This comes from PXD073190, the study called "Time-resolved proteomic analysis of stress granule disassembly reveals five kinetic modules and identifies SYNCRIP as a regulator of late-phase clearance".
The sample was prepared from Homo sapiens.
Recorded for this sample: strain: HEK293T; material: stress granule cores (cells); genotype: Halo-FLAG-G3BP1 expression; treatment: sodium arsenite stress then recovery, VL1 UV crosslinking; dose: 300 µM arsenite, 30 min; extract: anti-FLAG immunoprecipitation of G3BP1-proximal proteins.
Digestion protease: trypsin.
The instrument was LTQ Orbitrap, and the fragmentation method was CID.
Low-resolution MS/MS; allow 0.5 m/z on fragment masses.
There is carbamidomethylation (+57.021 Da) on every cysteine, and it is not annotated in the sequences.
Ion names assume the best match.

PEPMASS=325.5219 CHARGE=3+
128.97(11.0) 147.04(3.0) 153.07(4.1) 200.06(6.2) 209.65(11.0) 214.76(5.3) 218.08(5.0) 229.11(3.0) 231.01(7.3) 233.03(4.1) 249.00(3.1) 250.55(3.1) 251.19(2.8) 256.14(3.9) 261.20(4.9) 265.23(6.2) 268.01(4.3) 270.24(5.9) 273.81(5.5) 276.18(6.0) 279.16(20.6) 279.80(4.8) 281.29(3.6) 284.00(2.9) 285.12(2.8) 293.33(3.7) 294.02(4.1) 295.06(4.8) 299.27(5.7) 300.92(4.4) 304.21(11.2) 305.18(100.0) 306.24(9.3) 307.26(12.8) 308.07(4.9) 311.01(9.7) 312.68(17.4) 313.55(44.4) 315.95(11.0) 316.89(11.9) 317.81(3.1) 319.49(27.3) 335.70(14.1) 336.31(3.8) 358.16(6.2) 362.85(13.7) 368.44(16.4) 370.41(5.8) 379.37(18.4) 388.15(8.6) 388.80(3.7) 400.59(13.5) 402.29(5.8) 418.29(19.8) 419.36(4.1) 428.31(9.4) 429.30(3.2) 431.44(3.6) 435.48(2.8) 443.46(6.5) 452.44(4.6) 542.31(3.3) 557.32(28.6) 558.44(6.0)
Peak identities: 147.04: y1, 218.08: y2, 305.18: y3, 418.29: y4, 209.65: y4^2+, 388.15: y7^2+, 428.31: b4, 557.32: b5, 279.16: b5^2+, 335.70: b6^2+, 379.37: b7^2+ or y7-H2O^2+, 319.49: prec-H2O^3+, 419.36: y4 iso1, 429.30: b4 iso1, 558.44: b5 iso1
Match: AKLDELSAK - 99%
Mods: none
Theoretical neutral mass: 973.5444 Da
Cleavages seen: 6 of 8
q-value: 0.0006
From protein: Structural maintenance of chromosomes protein 3 (SMC3, Q9UQE7)
Neutral mass: 973.544 Da